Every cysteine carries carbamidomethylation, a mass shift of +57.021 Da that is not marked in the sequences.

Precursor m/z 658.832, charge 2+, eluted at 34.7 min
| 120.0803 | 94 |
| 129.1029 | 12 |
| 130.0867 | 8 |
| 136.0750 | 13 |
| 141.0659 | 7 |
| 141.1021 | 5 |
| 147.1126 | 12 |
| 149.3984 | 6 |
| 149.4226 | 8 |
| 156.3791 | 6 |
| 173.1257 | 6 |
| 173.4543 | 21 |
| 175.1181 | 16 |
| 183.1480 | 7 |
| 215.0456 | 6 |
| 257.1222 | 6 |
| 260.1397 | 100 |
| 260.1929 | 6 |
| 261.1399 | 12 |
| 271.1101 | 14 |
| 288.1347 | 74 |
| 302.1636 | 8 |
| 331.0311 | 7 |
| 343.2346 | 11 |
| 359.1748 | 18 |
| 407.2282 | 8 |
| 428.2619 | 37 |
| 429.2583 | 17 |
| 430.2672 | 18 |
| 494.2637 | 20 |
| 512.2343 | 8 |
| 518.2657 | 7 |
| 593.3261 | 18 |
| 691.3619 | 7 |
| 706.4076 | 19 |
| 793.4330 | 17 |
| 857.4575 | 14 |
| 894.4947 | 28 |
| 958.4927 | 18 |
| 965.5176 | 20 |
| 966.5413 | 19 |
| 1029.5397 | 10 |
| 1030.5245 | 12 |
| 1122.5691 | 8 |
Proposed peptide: (+26)-NFATSLYSM(ox)IK, medium
Identified fragments: 260.14 = a2, 120.08 = F immonium, 288.13 = b2, 894.49 = y8-CH4SO, 494.26 = y4, 359.17 = b3, 430.27 = y4-CH4SO, 958.49 = y8, 593.33 = y5-CH4SO, 271.11 = b2-NH3, 857.46 = y7, 136.08 = Y immonium, 129.10 = y1-H2O, 147.11 = y1, 343.23 = y3-CH4SO, 1029.54 = y9, 130.09 = y1-NH3, 407.23 = y3, 141.07 = b1, 260.19 = y2

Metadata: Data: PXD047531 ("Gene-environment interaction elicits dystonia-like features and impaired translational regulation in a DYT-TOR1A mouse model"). This sample is of Mus musculus origin. The study tests whether a peripheral nerve crush injury triggers dystonia-like movement in mice carrying the DYT-TOR1A knock-in mutation, compared with wild-type mice. Cortex, striatum and cerebellum from injured and naive animals were profiled by proteomics as part of a multi-omic analysis. The sample: material: cerebral cortex; treatment: naive (no nerve injury); fraction: 5. The peptides come from proteins digested with trypsin. The spectra come from Orbitrap Fusion, and fragmentation was by HCD.